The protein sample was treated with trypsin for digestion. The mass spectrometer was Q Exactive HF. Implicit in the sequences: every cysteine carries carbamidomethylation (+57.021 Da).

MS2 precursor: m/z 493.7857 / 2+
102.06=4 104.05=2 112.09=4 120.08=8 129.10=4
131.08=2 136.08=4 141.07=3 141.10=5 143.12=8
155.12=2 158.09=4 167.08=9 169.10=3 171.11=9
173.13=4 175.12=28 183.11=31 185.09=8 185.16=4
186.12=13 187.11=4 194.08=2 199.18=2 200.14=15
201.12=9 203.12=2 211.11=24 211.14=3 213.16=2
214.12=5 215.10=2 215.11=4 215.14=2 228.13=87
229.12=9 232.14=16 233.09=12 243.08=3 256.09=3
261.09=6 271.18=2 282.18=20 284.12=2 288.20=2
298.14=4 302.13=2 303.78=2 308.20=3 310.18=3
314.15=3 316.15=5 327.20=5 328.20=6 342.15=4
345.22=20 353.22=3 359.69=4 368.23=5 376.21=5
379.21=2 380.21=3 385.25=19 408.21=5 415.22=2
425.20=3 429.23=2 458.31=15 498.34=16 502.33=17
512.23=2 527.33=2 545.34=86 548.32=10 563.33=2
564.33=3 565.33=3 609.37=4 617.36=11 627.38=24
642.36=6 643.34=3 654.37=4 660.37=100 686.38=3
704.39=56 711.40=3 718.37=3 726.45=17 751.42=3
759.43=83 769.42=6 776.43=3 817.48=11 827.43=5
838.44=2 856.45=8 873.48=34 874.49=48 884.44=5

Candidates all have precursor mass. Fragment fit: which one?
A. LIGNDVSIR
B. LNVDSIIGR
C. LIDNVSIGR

B.

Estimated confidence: high, 99%
Ions assigned: y1 = 175.12, y2 = 232.14, y3 = 345.22, y4 = 458.31, y5 = 545.34, y6 = 660.37, y7 = 759.43, y8 = 873.48, b2 = 228.13, b3 = 327.20, y1-NH3 = 158.09, y2-NH3 = 215.11, y3-NH3 = 328.20, y5-H2O = 527.33, y6-NH3 = 643.34, y8-NH3 = 856.45, b2-NH3 = 211.11, b3-NH3 = 310.18, b4-NH3 = 425.20, b5-NH3 = 512.23, a2 = 200.14, internal IG-CO = 143.12, internal IG = 171.11, internal SI-CO = 173.13, internal SI-H2O = 183.11, internal NV-CO = 186.12, internal VD-CO = 187.11, internal SI = 201.12, internal NV = 214.12, internal VD = 215.10, internal VDS-H2O = 284.12, internal DSI-H2O = 298.14, internal VDS = 302.13, internal DSI = 316.15, internal VDSI = 415.22, internal DSII = 429.23, immonium R-NH3 = 112.09